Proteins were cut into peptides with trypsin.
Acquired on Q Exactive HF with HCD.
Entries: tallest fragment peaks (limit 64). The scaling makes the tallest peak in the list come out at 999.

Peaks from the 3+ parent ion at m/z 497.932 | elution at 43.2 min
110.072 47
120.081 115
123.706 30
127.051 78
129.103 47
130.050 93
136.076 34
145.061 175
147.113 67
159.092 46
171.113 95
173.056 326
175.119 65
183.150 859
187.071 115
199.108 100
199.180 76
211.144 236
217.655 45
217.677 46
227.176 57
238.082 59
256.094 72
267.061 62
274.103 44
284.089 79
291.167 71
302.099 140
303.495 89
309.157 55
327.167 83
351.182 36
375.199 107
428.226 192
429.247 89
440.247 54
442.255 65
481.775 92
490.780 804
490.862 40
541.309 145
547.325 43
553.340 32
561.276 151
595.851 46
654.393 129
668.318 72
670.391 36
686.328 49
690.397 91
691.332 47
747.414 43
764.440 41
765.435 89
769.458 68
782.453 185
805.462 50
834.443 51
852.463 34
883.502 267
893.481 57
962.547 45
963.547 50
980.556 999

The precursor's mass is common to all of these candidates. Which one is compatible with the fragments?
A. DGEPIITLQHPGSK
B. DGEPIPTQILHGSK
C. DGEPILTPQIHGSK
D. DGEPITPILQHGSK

B

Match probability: 99%
Fragment ions:
y9	980.556
int PI-CO	183.150
y9 2+	490.780
b2	173.056
y8	883.502
int PI	211.144
y4	428.226
y7	782.453
a2	145.061
y5	541.309
b3	302.099
y6	654.393
int GE	187.071
int PT	199.108
int PT-CO	171.113
y9-H2O 2+	481.775
int PTQILH	690.397
int PTQ	327.167
b3-H2O	284.089
int IL-CO	199.180
y3	291.167
y1	147.113
y8 2+	442.255
int IL	227.176
int PTQ-H2O	309.157
y9-H2O M+1	963.547
y1-H2O	129.103
immonium H	110.072
y11 2+	595.851
y9-H2O	962.547
a3	274.103
y10 2+	547.325
y7-H2O	764.440